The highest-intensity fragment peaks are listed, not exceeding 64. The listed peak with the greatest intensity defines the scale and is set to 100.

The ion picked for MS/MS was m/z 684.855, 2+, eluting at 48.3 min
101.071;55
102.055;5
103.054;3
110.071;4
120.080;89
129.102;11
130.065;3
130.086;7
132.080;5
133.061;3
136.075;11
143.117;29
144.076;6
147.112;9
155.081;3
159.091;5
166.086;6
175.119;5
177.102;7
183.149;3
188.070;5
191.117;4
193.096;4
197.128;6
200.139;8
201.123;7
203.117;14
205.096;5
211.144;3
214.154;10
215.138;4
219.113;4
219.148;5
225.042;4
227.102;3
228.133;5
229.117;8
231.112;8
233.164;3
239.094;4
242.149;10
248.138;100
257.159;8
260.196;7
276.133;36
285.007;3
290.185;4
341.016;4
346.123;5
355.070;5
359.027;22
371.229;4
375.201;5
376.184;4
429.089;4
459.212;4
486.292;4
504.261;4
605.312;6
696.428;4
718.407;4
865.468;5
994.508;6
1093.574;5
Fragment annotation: y1 = 147.112 | y2 = 260.196 | y4 = 504.261 | y5 = 605.312 | y7 = 865.468 | y8 = 994.508 | y9 = 1093.574 | b2 = 276.133 | b3 = 375.201 | y1-H2O = 129.102 | y1-NH3 = 130.086 | y3-H2O = 371.229 | a1 = 101.071 | a2 = 248.138 | LT-H2O internal = 197.128 | VE-CO internal = 201.123 | LT internal = 215.138 | VE internal = 229.117 | TDE internal = 346.123 | FVE internal = 376.184 | imm E = 102.055 | imm F = 120.080
ID: [Carbamidomethyl]-AFVEFLTDEIK, probability 65%

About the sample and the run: Peptides were produced with trypsin as the protease. Fragmentation | HCD.